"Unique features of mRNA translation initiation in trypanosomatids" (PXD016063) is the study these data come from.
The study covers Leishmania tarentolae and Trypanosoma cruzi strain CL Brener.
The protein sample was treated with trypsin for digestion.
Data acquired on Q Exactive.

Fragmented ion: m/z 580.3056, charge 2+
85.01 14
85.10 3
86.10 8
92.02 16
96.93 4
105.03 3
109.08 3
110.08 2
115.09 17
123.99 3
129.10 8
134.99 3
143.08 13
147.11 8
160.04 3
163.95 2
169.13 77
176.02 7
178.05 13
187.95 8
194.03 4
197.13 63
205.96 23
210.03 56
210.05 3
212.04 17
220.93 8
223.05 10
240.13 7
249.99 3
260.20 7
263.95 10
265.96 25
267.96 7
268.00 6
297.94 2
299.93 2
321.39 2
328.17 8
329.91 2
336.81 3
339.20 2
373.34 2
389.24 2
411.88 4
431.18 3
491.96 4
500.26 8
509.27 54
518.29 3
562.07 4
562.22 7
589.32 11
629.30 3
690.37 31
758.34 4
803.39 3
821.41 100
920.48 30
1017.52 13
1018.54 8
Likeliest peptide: AAPVMTAEELK
ID confidence: firm, 99%
Chemical formula: C50H86N12O17S | Source protein: Translation initiation factor, putative (Tc00.1047053511303.60, Q4DSL1) | Position in protein: 584-594 | Organism: Trypanosoma cruzi | Specificity: one end was not made by the enzyme
What each peak is:
821.41 → y7
169.13 → int(PV-CO)
197.13 → int(PV)
509.27 → y9++
690.37 → y6
920.48 → y8
115.09 → a2
143.08 → b2
1017.52 → y9
589.32 → y5
147.11 → y1
86.10 → imm. L/I
328.17 → int(PVM)
129.10 → y1-H2O
260.20 → y2
240.13 → b3
518.29 → y4
431.18 → int(TAEE)
803.39 → y7-H2O
629.30 → int(PVMTAE)
389.24 → y3
339.20 → b4